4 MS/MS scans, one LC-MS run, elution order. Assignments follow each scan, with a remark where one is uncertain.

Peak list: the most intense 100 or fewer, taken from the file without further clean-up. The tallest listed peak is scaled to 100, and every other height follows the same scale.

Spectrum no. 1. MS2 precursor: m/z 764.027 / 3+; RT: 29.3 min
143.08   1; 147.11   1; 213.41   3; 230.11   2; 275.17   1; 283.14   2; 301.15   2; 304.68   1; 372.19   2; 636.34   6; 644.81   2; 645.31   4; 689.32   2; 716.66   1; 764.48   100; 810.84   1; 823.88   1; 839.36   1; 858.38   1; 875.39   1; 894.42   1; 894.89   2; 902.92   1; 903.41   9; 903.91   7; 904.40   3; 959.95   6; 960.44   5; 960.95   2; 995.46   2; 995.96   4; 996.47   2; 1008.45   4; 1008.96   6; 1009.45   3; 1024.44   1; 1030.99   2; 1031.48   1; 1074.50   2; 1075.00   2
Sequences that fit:
#1 AASAALGGAGGGGRPDMAQAGGPDGAK + a sodium ion in place of a proton (+21.982 Da) (site open) 40%
Identified fragments: 143.08 = b_2, 147.11 = y_1, 230.11 = b_3, 275.17 = y_3, 283.14 = b_4-H2O, 301.15 = b_4, 372.19 = b_5, 644.81 = b_16^2, 894.89 = y_21-NH3^2, 903.41 = y_21^2, 903.91 = y_21^2 iso1, 904.40 = y_21^2 iso2, 959.95 = y_22^2, 995.46 = y_23^2, 995.96 = y_23^2 iso1, 1008.45 = b_24^2, 1008.96 = b_24^2 iso1, 1009.45 = b_24^2 iso2, 1030.99 = y_24^2, 1074.50 = y_25^2, 1075.00 = y_25^2 iso1

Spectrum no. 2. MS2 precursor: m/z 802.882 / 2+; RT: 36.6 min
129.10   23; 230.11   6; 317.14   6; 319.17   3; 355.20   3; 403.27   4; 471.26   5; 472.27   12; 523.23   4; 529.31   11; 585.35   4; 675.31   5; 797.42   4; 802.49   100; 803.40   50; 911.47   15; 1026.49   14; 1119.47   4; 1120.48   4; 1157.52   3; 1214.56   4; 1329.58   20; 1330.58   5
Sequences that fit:
#1 FKN(deam)GMDGGPGNPLGSR 90%
Identified fragments: 319.17 = y_3, 355.20 = int PLGS, 529.31 = y_5, 797.42 = y_8, 911.47 = y_10, 1026.49 = y_11, 1157.52 = y_12, 1214.56 = y_13, 1329.58 = y_14, 1330.58 = y_14 iso1

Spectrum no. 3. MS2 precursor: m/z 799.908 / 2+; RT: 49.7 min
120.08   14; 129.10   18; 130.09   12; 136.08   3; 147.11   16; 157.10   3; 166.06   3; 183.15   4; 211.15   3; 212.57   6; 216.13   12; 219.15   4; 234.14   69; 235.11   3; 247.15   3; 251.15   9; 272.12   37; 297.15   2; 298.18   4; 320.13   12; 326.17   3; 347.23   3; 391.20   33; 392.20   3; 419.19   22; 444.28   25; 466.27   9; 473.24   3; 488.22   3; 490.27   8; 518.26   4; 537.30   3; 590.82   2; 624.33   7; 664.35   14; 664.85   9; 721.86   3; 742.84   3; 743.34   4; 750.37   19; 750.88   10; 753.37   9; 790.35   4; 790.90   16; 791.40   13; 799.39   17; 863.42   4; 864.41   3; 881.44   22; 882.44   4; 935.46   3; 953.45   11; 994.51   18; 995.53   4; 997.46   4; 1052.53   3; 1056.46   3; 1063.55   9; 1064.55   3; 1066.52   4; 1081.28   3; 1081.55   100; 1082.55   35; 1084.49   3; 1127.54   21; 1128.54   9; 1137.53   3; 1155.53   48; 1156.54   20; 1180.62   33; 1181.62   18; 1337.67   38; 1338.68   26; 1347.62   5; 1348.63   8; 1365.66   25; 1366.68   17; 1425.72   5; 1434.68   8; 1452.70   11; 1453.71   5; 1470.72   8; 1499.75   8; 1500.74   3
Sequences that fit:
#1 VGDFVSIQESAPISK + a sodium ion in place of a proton (+21.982 Da) (site open) 90%
Identified fragments: 120.08 = imm F, 129.10 = a_2, 130.09 = y_1-NH3, 147.11 = y_1, 157.10 = b_2, 183.15 = int PI-CO, 211.15 = int PI, 216.13 = y_2-H2O, 219.15 = int FV-CO, 234.14 = y_2, 247.15 = int FV, 272.12 = b_3, 298.18 = int PIS, 320.13 = int GDF, 347.23 = y_3, 391.20 = a_4, 392.20 = a_4 iso1, 419.19 = b_4, 444.28 = y_4, 490.27 = a_5, 518.26 = b_5, 590.82 = y_11^2, 664.35 = y_12^2, 664.85 = y_12^2 iso1, 721.86 = y_13^2, 750.37 = y_14^2, 750.88 = y_14^2 iso1, 753.37 = y_7, 790.90 = prec-H2O^2, 791.40 = prec-H2O^2 iso1, 863.42 = y_8-H2O, 864.41 = y_8-NH3, 881.44 = y_8, 882.44 = y_8 iso1, 994.51 = y_9, 997.46 = b_9, 1063.55 = y_10-H2O, 1064.55 = y_10-H2O iso1, 1081.55 = y_10, 1082.55 = y_10 iso1, 1084.49 = b_10, 1127.54 = a_11, 1128.54 = a_11 iso1, 1137.53 = b_11-H2O, 1155.53 = b_11, 1156.54 = b_11 iso1, 1180.62 = y_11, 1181.62 = y_11 iso1, 1337.67 = a_13, 1338.68 = a_13 iso1, 1348.63 = b_13-NH3, 1365.66 = b_13, 1434.68 = b_14-H2O, 1452.70 = b_14, 1453.71 = b_14 iso1, 1499.75 = y_14

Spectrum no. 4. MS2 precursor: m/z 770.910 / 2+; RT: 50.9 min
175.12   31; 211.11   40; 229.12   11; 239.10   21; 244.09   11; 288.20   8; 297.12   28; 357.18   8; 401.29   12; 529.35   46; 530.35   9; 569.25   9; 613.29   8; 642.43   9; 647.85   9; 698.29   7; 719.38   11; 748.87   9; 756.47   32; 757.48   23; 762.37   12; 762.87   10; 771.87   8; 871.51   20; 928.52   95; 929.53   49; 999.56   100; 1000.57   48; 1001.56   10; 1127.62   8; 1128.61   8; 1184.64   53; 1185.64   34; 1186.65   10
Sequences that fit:
#1 LDQGQAGDNIGALIR 99%
Identified fragments: 175.12 = y_1, 211.11 = b_2-H2O, 229.12 = b_2, 244.09 = int DQ, 288.20 = y_2, 357.18 = b_3, 401.29 = y_3, 529.35 = y_5, 530.35 = y_5 iso1, 613.29 = b_6, 642.43 = y_6, 647.85 = y_13-H2O^2, 756.47 = y_7, 757.48 = y_7 iso1, 871.51 = y_8, 928.52 = y_9, 929.53 = y_9 iso1, 999.56 = y_10, 1000.57 = y_10 iso1, 1127.62 = y_11, 1184.64 = y_12, 1185.64 = y_12 iso1

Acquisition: Organism: Brucella abortus. Experimental condition: strain: 104-M; material: cells. Protease for the digest: trypsin. Instrument: Q Exactive.